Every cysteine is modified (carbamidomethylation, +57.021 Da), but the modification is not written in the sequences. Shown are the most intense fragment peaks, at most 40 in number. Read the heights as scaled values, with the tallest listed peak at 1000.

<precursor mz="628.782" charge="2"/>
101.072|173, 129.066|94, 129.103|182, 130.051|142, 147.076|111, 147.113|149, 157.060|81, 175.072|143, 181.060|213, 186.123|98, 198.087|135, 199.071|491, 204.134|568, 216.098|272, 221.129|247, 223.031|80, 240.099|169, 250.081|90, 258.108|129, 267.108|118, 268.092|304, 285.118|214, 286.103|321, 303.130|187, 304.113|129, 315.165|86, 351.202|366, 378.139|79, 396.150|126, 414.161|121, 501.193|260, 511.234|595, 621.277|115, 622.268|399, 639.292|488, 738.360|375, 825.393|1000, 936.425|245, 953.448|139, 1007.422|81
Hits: {"[Acetyl]-SSSQSVQCFGK": "99%"}
Theoretical neutral mass: 1255.5503 Da | Matched intensity: 80% | Observed mass: 1255.549 Da
What each peak is: 101.072 = imm Q; 129.103 = y1-H2O; 130.051 = b1; 147.076 = int(SS-CO); 147.113 = y1; 157.060 = int(SS-H2O); 175.072 = int(SS); 186.123 = y2-H2O; 198.087 = int(SQ-H2O); 199.071 = b2-H2O; 204.134 = y2; 216.098 = int(SQ); 285.118 = int(SSQ-H2O); 286.103 = b3-H2O; 303.130 = int(SSQ); 304.113 = b3; 315.165 = int(QSV); 351.202 = y3; 414.161 = b4-H2O; 501.193 = b5-H2O; 511.234 = y4; 622.268 = y5-NH3; 639.292 = y5; 738.360 = y6; 825.393 = y7; 936.425 = y8-NH3; 953.448 = y8

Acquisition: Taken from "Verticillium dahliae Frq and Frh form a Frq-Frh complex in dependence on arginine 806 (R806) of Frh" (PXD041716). The origin of the sample is Verticillium dahliae JR2. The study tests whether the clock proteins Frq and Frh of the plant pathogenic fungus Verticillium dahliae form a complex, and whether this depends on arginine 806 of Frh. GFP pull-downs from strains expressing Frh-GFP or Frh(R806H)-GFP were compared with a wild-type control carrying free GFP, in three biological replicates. Sample details: strain: JR2; material: mycelium; medium: simulated xylem medium; time: 2 days; extract: GFP pull-down eluate. Proteins were digested with trypsin. Instrument: Q Exactive HF. Multiply charged fragments may be listed at their singly charged m/z, since the data were charge-deconvoluted.